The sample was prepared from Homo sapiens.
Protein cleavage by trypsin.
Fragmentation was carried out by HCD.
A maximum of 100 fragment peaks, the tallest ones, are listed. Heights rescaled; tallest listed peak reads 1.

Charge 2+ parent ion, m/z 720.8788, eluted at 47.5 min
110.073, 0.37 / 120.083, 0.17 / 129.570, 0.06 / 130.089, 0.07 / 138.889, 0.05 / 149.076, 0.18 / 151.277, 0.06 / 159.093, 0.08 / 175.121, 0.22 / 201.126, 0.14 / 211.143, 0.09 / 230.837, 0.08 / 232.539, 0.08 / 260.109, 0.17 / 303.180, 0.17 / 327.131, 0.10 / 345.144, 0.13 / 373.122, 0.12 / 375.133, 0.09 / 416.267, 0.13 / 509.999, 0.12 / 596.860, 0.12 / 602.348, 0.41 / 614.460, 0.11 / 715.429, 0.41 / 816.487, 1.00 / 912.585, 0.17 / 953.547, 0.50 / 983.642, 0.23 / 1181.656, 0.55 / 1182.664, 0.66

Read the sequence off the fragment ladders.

Neutral mass 1439.743 Da (precursor m/z 720.8788, 2+).

Here is the y series, read from the C-terminus and starting from water plus a proton (19.018):
y1 175.121: +156.103 = R
y2 303.180: +128.059 = Q
y3 416.267: +113.087 = L/I
y4 602.348: +186.081 = W
y5 715.429: +113.081 = L/I
y6 816.487: +101.058 = T
y7 953.547: +137.060 = H
y9 1181.656: +228.109 = maybe D + L/I, or E + V, or M + P; order not shown
MH+ exceeds the last y ion by 259.09, corresponding to maybe C(+57.02) + V, or M + Q; order not shown

Take a proton (1.007) as the start and read the b series from the N-terminus:
b2 260.109: +259.102 = maybe C(+57.02) + V, or M + Q; order not shown
b3 375.133: +115.024 = possibly D

The complement of y 953.547 lies 113.08 from b 375.133: L/I

What the steps support is (259.102 Da)(115.024 Da)LHTLWLQR; they leave the rest open. Read L as L or I.

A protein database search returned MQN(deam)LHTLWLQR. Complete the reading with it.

259.102 = MQ (calculated 259.099)
115.024 = N(deam) (calculated 115.027)
Peptide mass: 1439.734 Da (calculated).

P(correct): 99%
Fragment matches: 110.07 = imm H | 159.09 = imm W | 175.12 = y1 | 260.11 = b2 | 303.18 = y2 | 375.13 = b3 | 416.27 = y3 | 602.35 = y4 | 715.43 = y5 | 816.49 = y6 | 953.55 = y7 | 1181.66 = y9 | 1182.66 = y9 13C